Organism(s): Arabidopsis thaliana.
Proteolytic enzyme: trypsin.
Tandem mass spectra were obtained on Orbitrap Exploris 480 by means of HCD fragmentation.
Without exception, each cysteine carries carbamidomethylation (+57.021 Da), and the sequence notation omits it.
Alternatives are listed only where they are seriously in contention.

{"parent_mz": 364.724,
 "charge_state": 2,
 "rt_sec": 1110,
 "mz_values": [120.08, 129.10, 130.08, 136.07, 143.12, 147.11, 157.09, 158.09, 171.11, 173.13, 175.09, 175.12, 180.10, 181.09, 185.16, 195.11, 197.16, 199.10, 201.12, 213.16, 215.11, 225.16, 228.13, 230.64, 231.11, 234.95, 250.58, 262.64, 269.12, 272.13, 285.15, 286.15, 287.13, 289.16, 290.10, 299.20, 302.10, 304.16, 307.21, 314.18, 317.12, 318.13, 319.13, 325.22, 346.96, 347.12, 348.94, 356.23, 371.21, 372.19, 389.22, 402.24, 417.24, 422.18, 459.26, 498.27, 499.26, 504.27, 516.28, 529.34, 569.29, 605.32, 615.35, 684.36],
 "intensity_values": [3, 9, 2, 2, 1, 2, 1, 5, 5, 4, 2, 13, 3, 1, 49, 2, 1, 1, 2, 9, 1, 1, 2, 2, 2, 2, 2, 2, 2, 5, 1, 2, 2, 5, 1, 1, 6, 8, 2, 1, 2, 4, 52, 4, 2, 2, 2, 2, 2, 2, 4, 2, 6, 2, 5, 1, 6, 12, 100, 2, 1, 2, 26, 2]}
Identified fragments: [(129.10, "internal VG-28"), (143.12, "internal GL-28"), (157.09, "internal VG"), (158.09, "y1-17"), (171.11, "internal GL"), (175.12, "y1"), (185.16, "a2"), (213.16, "b2"), (215.11, "y2-17"), (228.13, "internal GGL"), (272.13, "y3-17"), (285.15, "internal GGLG"), (289.16, "y3"), (402.24, "y4"), (459.26, "y5"), (499.26, "y6-17"), (516.28, "y6"), (615.35, "y7")]
Likeliest peptide: IVGGLGGR
Est. probability: 99%
PTMs: none
Molecular formula: C31H57N11O9
Calculated monoisotopic mass: 727.4341 Da
Observed mass: 727.433 Da
Residues the ladder does not order: none
Probably mixed in: KLM(ox)PTSLER (3+, m/z 364.20): y2 304.16, b3 389.22, y3 417.24, y4 504.27, y5 605.32